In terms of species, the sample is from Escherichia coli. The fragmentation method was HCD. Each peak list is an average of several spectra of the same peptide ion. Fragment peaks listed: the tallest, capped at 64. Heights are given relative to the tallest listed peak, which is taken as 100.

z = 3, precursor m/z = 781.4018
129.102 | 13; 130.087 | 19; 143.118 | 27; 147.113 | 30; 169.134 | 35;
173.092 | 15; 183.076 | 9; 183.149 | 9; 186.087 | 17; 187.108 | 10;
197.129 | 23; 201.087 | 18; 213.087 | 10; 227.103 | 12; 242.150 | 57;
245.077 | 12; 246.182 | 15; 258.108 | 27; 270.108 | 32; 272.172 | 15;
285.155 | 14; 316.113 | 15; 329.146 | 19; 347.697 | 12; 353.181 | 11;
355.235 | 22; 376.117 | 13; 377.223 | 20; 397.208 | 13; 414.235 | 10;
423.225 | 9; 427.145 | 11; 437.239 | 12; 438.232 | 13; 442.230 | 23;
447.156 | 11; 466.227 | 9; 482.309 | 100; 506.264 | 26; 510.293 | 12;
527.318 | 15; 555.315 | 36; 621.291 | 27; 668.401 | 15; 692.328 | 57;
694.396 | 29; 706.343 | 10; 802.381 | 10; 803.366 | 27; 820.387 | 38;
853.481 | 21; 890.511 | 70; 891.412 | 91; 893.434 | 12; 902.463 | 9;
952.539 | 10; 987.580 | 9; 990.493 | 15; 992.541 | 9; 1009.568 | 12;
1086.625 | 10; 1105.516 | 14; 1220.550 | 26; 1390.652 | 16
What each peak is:
| m/z | ion |
|---|---|
| 129.10 | y1-H2O |
| 130.09 | y1-NH3 |
| 147.11 | y1 |
| 173.09 | a2 |
| 183.08 | b2-H2O |
| 186.09 | int NA |
| 201.09 | b2 |
| 242.15 | int GAL |
| 245.08 | int DE |
| 246.18 | y2 |
| 258.11 | b3 |
| 285.16 | int NAV |
| 316.11 | int ADE |
| 329.15 | b4 |
| 355.24 | int GALL |
| 376.12 | int DEM |
| 377.22 | y3 |
| 414.24 | a5 |
| 442.23 | b5 |
| 447.16 | int ADEM |
| 506.26 | y4 |
| 527.32 | a6 |
| 555.32 | b6 |
| 621.29 | y5 |
| 668.40 | b7 |
| 692.33 | y6 |
| 802.38 | y7-H2O |
| 803.37 | y7-NH3 |
| 820.39 | y7 |
| 853.48 | b9 |
| 952.54 | b10 |
| 990.49 | y9 |
| 992.54 | b11-NH3 |
| 1009.57 | b11 |
| 1105.52 | y10 |
| 1220.55 | y11 |
| 1390.65 | y13 |
Proposed sequence: AEGALLINAVGIDDVAQADEMVK (0.99)
PTMs: none
Theoretical neutral mass: 2341.1835 Da
Matched intensity: 55%
Residues the ladder does not order: A1-E2, N8-A9, V15-A16